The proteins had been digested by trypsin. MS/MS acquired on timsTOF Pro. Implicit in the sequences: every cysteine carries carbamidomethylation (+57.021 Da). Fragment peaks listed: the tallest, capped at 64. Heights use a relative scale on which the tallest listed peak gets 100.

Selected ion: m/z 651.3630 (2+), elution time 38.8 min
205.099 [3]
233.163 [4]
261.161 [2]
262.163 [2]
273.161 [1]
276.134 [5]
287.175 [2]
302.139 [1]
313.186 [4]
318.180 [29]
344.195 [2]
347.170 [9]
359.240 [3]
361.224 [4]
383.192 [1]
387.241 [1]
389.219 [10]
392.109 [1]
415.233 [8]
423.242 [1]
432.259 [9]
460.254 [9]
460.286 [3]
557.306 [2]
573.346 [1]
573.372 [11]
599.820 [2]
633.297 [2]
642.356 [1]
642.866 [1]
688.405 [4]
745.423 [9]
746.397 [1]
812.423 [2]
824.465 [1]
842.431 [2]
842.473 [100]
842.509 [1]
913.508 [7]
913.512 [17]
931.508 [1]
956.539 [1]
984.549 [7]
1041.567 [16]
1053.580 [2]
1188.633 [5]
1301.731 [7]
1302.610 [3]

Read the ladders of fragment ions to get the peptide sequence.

The precursor at m/z 651.3630 with charge 2+ has a neutral mass of 1300.711 Da.

Reading the y ions from the C-terminus, with water plus a proton (19.018) as the start:
y(n) 359.240: +340.222 = an unread stretch
y(n) 460.286: +101.046 = T
y(n) 573.372: +113.086 = L/I
y(n) 688.405: +115.033 = D
y(n) 745.423: +57.018 = G
y(n) 842.473: +97.050 = P
y(n) 913.512: +71.039 = A
y(n) 984.549: +71.037 = A
y(n) 1041.567: +57.018 = G
y(n) 1188.633: +147.066 = F
End of the y ladder to MH+: 113.09 = L/I

From the N-terminus, the b series, with one proton (1.007) as its origin:
b2 261.161: +260.154 = possibly F + L/I
b3 318.180: +57.019 = G
b4 389.219: +71.039 = A
b5 460.254: +71.035 = A
b6 557.306: +97.052 = P
b(n) 842.431: +285.125 = possibly E + R

So far the sequence reads LFGAAPGDLT<gap 340.222>, with masses in place of the unread parts. Each L may be isoleucine.

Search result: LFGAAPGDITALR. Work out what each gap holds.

- ALR: calculated 340.222, observed 340.222
Its calculated mass is 1300.714 Da, and the precursor gives 1300.711.

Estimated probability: 0.99
Peak annotations: 205.099 is internal-FG | 233.163 is a2 | 261.161 is b2 | 276.134 is internal-FGA | 318.180 is b3 | 347.170 is internal-FGAA | 359.240 is y3 | 361.224 is a4 | 383.192 is internal-PGDI | 389.219 is b4 | 432.259 is a5 | 460.254 is b5 | 460.286 is y4 | 557.306 is b6 | 573.372 is y5 | 642.356 is precursor-H2O++ | 688.405 is y6 | 745.423 is y7 | 824.465 is y8-H2O | 842.431 is b9 | 842.473 is y8 | 913.512 is y9 | 984.549 is y10 | 1041.567 is y11 | 1188.633 is y12